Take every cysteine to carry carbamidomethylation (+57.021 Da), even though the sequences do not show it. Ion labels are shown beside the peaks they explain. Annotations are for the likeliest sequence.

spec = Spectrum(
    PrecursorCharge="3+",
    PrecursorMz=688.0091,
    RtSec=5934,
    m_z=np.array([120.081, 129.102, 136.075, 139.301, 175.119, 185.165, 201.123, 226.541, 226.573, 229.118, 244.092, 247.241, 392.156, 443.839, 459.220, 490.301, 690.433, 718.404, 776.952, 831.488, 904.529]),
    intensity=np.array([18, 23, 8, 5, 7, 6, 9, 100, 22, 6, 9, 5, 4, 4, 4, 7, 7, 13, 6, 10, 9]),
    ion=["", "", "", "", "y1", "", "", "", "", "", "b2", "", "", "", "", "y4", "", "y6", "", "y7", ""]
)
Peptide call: DQAM(ox)QDLVNEALDILTTR
Confidence: 90%
Mods: oxidation on M4
Chemical formula: C85H144N24O33S
Calculated mass: 2061.0048 Da
Precursor mass error: +0.3 ppm
Share of listed intensity explained: 17%
Backbone bonds with an ion: 5 of 17
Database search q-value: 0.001
Measured neutral mass: 2061.005 Da

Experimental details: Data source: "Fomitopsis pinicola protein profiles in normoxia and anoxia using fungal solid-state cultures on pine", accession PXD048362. Species of origin: Fomitopsis pinicola. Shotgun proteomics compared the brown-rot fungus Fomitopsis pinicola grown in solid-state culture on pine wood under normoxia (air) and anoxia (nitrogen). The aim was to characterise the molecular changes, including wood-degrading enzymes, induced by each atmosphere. Enzymatic digestion was performed using trypsin. Measurements were performed with Orbitrap Exploris 480 as the instrument.